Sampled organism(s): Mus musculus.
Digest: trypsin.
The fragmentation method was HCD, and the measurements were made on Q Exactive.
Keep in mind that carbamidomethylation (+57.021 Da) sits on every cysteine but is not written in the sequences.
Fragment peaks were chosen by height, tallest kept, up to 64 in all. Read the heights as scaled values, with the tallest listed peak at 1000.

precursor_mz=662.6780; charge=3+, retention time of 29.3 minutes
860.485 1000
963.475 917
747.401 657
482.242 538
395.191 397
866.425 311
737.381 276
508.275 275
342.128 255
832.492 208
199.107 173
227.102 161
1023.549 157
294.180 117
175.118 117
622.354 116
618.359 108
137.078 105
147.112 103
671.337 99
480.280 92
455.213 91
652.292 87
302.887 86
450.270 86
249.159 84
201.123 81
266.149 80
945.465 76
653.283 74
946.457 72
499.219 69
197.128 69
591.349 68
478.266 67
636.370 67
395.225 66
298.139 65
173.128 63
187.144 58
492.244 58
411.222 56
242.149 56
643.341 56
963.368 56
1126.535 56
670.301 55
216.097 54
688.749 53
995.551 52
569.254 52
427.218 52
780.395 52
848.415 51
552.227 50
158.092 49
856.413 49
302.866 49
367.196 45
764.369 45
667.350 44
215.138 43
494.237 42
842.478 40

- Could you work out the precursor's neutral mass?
  Evaluating 3 × (m/z − 1.00728) gives 1985.012 Da.

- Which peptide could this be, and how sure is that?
  (pyro)-QLKPPAELYPEDINTFK (prob. 0.99)

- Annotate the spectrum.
  147.112,y1
197.128,a2
199.107,int(PE-28)
216.097,int(NT)
227.102,int(PE)
266.149,int(PPA)
294.180,y2
298.139,int(PAE)
342.128,int(PED)
395.191,int(PPAE)
395.225,y3
411.222,int(PAEL)
450.270,b4
455.213,int(PEDI)
482.242,y8(2+)
492.244,y4-17
508.275,int(PPAEL)
569.254,int(PEDIN)
618.359,b6
622.354,y5
670.301,int(PEDINT)
671.337,int(PPAELY)
737.381,y6
747.401,b7
832.492,a8
842.478,b8-18
848.415,y7-18
860.485,b8
866.425,y7
945.465,y8-18
946.457,y8-17
963.475,y8
995.551,a9
1023.549,b9
1126.535,y9

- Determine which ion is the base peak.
  You are looking at b8 at m/z 860.485, which corresponds to the first 8 residues (QLKPPAEL), charge 1+.

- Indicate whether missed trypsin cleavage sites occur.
  There are none.

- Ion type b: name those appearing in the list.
  b4, b6, b7, b8 and b9.

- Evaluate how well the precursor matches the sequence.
  Theoretical m/z = 662.6788, thus error = -1.2 ppm.